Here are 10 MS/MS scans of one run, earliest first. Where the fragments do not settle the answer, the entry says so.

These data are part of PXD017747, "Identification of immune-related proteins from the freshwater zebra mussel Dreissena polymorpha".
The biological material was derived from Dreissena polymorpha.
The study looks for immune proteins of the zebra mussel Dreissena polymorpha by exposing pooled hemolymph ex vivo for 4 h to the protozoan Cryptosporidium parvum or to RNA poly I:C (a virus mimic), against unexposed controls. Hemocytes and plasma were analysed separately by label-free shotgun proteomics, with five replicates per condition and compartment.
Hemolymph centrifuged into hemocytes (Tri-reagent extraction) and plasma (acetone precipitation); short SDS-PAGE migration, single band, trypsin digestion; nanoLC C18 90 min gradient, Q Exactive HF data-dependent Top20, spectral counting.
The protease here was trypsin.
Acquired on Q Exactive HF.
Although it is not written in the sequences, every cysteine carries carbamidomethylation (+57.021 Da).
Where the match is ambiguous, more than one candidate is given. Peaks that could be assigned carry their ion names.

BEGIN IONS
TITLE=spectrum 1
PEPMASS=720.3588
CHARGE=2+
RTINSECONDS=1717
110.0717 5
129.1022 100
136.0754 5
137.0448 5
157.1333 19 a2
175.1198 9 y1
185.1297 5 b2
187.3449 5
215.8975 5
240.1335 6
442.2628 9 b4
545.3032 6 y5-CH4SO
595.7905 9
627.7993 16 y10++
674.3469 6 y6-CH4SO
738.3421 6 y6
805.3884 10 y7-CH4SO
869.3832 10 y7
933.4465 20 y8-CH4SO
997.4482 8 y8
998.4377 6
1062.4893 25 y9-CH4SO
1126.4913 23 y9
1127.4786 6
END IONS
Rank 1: AIKEQMESVM[Oxidation]TR picked at isotope +1
Confidence: medium, 80%
Could also be: AIKEQM[Oxidation]ESVMTR picked at isotope +1 [very low, 15%]
Observed mass: 1438.703 Da (M+1 peak)

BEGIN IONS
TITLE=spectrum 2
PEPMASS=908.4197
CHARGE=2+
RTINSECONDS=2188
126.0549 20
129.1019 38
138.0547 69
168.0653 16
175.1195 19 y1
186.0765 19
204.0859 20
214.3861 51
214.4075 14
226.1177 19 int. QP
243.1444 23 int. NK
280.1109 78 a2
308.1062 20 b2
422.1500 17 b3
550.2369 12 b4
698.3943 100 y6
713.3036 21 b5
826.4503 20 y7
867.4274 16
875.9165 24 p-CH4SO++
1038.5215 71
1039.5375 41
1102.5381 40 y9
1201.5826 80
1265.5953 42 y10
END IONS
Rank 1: CFNKYEM[Oxidation]QPNLQAR picked at isotope +1
Confidence: high, 99%
Mods: oxidation on M7
Intensity explained: 49%
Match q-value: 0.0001
Observed mass: 1814.825 Da (M+1 peak)
Residues whose order the peaks leave open: C1-F2, E6-M7, P9-A13

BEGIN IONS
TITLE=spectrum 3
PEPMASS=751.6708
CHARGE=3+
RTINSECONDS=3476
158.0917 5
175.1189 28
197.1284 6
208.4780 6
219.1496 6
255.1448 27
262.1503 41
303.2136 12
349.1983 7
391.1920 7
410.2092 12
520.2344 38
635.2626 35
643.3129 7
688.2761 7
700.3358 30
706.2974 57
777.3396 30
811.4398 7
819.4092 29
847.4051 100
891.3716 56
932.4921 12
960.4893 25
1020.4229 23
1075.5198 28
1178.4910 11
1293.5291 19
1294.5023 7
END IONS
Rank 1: unidentified
Observed mass: 2251.991 Da

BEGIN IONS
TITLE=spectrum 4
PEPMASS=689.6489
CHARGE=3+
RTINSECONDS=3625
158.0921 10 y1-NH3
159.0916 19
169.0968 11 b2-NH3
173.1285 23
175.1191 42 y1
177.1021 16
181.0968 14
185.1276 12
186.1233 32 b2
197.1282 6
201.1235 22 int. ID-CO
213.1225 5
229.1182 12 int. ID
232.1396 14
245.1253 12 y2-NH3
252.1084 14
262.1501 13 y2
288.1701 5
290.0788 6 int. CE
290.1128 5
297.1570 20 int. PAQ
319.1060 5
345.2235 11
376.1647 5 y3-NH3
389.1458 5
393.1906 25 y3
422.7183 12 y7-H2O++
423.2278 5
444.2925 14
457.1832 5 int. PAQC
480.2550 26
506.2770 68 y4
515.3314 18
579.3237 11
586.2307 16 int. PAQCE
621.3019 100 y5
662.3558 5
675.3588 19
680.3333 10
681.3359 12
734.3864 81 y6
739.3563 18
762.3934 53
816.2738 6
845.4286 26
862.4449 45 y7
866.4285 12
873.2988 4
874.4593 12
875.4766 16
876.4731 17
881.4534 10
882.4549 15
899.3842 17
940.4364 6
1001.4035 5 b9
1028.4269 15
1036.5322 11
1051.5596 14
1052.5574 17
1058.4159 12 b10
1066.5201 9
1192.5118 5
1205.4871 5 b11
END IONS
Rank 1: GKPAQCEN[Deamidated]DGFQIDIMSR
Confidence: medium, 70%
Could also be: GKPAQ[Deamidated]CENDGFQIDIMSR [very low, 25%]
Observed mass: 2065.925 Da

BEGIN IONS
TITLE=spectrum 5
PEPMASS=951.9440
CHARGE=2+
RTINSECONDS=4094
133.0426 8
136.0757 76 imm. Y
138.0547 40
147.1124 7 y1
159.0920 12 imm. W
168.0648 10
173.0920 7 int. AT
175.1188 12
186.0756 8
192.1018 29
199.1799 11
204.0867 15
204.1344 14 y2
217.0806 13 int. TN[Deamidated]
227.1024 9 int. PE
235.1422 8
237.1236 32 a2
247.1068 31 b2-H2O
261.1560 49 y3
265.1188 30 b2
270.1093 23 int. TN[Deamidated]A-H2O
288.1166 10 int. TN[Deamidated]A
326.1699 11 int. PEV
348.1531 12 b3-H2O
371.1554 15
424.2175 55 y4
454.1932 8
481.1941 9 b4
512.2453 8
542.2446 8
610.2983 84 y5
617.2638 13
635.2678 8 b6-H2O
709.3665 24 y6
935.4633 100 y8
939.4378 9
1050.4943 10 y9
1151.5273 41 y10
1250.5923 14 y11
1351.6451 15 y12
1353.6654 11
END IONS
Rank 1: YTTN[Deamidated]ATVTDPEVWYGGK
Confidence: fairly high, 90%
Mods: deamidation on N4
Intensity explained: 77%
Observed mass: 1901.873 Da
Residues whose order the peaks leave open: Y1-T2, T3-N4, P10-E11

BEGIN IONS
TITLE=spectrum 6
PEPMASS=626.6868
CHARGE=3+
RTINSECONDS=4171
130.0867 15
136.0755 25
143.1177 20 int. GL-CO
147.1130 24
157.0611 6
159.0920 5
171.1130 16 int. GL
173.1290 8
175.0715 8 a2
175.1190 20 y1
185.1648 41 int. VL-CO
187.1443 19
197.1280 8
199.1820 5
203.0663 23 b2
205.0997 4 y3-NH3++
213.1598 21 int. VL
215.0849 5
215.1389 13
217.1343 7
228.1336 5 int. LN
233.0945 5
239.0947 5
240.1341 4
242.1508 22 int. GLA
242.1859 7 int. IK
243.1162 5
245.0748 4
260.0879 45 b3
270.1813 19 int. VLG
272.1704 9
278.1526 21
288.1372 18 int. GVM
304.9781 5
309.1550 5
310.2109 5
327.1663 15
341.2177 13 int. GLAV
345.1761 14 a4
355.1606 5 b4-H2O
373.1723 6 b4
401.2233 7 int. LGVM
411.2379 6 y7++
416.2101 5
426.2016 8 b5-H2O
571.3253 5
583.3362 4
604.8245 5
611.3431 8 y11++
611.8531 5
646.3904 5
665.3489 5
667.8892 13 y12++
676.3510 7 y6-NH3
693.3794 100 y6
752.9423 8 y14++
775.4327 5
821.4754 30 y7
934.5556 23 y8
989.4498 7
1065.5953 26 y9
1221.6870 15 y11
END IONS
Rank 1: SDGLAVLGVMIKPGLNHR picked at isotope +1
Confidence: high, 99%
Mods: none
Intensity explained: 68%
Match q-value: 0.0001
Observed mass: 1877.039 Da (M+1 peak)
Residues whose order the peaks leave open: S1-D2, A5-V6, G8-V9, P13-H17

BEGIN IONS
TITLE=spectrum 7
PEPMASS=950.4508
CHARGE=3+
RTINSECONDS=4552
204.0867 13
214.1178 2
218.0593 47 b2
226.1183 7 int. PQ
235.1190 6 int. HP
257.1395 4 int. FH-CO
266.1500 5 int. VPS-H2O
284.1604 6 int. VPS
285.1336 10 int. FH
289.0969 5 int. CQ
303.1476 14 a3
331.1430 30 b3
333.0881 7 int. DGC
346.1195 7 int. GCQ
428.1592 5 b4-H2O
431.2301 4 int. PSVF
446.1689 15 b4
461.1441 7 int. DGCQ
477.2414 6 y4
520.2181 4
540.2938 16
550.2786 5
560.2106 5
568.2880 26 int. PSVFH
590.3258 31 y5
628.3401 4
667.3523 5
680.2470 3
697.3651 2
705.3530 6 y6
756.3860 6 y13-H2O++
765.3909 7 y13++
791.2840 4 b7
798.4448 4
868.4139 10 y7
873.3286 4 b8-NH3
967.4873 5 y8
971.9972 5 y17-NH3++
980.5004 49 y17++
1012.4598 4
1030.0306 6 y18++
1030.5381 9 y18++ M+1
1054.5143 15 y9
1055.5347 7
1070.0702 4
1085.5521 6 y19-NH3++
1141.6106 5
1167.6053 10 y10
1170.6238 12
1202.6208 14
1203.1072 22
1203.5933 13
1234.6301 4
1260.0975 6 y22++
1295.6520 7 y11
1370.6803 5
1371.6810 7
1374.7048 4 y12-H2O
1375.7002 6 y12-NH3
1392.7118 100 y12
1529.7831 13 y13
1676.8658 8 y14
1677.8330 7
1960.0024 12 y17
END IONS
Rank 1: CGLDGCQVPSVFHPQLSVYDISSQR
Confidence: medium, 75%
Could also be: other [very low, 25%]
Observed mass: 2848.331 Da

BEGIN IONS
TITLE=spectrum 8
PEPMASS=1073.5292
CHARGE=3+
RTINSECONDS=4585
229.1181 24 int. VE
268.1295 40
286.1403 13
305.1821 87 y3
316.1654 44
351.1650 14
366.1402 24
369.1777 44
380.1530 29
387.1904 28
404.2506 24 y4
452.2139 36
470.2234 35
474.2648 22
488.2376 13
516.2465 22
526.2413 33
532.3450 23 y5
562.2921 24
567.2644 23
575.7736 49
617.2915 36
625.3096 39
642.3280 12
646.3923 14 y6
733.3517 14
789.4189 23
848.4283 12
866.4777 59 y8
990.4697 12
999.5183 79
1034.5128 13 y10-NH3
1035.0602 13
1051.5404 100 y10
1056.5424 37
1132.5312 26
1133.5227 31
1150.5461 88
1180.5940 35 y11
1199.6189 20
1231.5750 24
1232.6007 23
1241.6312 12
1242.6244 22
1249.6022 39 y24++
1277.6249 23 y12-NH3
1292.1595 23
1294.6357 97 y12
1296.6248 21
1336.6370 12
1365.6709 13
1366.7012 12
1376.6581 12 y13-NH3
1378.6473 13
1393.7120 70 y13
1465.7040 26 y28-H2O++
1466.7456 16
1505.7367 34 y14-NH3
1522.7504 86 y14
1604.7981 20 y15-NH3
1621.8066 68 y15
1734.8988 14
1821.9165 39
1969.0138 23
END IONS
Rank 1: TPATTFTSGN[Deamidated]GVVFSQVEVNEGQGYNKVTGK picked at isotope +1
Confidence: fairly high, 85%
Could also be: other [very low, 15%]
Mods: deamidation on N10
Intensity explained: 42%
Observed mass: 3217.566 Da (M+1 peak)
Residues whose order the peaks leave open: T1-T7, S8-Q16, G22-Q23, G24-Y25, T29-K31

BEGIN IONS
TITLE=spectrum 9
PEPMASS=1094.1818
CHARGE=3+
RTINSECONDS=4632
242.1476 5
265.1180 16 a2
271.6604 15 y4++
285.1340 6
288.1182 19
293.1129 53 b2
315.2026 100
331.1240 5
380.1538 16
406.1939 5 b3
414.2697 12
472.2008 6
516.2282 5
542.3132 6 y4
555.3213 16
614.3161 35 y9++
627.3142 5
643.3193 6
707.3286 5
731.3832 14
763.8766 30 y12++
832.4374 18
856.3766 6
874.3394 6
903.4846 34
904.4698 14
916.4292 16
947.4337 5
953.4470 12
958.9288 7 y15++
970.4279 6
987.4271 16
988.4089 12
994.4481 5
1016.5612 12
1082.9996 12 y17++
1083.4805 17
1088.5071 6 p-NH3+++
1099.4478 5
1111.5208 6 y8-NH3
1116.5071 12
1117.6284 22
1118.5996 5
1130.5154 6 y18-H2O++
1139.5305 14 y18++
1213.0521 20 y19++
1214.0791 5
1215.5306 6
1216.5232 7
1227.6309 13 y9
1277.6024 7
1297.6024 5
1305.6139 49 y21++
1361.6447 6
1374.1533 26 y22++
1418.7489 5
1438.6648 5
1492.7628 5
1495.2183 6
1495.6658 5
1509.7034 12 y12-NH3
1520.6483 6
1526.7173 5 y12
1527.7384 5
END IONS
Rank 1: YEIQHGQFLTFTCEPSDVFYFEPNRR
Confidence: low, 40%
Could also be: other [low, 60%]
Observed mass: 3279.524 Da

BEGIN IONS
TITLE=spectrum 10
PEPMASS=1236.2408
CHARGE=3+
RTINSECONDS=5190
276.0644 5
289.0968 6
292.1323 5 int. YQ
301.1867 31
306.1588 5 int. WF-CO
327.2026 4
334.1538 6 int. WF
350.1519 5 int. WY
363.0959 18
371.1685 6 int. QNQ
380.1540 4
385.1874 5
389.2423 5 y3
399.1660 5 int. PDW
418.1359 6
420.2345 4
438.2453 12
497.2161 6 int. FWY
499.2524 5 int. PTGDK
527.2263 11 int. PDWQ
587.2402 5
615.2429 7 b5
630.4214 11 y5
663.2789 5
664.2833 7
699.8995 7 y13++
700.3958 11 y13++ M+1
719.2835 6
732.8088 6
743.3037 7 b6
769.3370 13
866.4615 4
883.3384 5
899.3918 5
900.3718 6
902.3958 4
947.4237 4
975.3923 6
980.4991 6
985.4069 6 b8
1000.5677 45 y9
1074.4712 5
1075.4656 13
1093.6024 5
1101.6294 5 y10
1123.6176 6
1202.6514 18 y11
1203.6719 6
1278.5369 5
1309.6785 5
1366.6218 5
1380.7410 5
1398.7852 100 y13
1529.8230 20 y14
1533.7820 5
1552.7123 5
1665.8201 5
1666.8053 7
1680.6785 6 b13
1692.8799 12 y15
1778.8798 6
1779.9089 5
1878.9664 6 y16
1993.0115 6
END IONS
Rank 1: TDPDWQNQMSYQWFWYMPVTTPTGDKIIEK picked at isotope +1
Confidence: fairly high, 90%
Mods: none
Intensity explained: 54%
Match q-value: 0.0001
Observed mass: 3705.701 Da (M+1 peak)
Residues whose order the peaks leave open: T1-W5, N7-Q8, M9-W13, P18-V19, P22-D25, K26-I27, I28-K30